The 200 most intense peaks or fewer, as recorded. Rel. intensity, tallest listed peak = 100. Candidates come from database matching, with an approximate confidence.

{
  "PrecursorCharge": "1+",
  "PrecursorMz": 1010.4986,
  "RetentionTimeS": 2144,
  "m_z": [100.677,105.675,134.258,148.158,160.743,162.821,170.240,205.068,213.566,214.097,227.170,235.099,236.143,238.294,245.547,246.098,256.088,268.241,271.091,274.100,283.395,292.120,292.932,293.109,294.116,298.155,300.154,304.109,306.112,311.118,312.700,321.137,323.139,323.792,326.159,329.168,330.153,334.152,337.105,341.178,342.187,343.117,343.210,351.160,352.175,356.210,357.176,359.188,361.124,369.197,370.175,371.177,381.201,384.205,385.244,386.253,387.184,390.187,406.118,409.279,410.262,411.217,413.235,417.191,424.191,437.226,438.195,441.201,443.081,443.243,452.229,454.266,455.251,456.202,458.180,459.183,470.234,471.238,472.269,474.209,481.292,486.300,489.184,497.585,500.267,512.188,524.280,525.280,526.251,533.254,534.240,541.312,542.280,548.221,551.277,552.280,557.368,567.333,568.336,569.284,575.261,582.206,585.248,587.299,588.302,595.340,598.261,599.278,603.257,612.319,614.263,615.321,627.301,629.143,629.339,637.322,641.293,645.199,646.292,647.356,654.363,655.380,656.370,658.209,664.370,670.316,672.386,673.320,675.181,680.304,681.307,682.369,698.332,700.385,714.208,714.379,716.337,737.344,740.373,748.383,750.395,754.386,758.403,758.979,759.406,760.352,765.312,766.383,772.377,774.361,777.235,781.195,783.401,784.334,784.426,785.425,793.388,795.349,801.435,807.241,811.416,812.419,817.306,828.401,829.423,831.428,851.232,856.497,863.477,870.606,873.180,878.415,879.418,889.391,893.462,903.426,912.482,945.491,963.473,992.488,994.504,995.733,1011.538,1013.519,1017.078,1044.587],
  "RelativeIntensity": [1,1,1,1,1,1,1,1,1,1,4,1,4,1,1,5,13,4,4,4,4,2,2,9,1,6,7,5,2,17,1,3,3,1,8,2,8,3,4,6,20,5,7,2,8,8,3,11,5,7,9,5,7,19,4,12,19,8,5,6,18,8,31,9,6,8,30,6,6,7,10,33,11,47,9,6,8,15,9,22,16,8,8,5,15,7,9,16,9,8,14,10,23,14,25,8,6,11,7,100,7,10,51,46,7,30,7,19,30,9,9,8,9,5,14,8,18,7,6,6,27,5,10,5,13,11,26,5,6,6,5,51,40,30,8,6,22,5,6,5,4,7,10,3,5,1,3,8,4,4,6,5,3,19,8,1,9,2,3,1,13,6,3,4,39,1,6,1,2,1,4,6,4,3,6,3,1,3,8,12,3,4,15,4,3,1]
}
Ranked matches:
* LLDASSLEY [99%]
PTMs: none
Molecular formula: C45H71N9O17
Mass error: -5.4 ppm
Matched intensity: 30%
Bonds covered: 7 of 8
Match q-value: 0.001
Taxon: Homo sapiens
Measured neutral mass: 1009.491 Da
Stretches of unproven order: none
Marked peaks: 227.170 = b2; 256.088 = internal-DAS-H2O; 274.100 = internal-DAS; 293.109 = y2-H2O; 294.116 = y2-H2O isotope; 300.154 = internal-LDA; 311.118 = y2; 342.187 = b3; 359.188 = internal-ASSL; 385.244 = a4; 387.184 = internal-LDAS; 413.235 = b4; 417.191 = internal-SSLE; 424.191 = y3; 472.269 = a5; 500.267 = b5; 569.284 = b6-H2O; 587.299 = b6; 588.302 = b6 isotope; 598.261 = y5; 672.386 = a7; 682.369 = b7-H2O; 700.385 = b7; 784.334 = y7; 801.435 = a8; 811.416 = b8-H2O; 812.419 = b8-H2O isotope; 829.423 = b8; 992.488 = precursor-H2O

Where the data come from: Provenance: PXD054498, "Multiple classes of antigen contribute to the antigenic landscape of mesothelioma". Species of origin: Homo sapiens. Sample conditions: material: pleural effusion cells; clinical group: epithelioid malignant pleural mesothelioma; extract: HLA class I peptides (W6/32 immunoprecipitation). Protease digestion: not performed. MS instrument: Bruker Daltonics timsTOF series.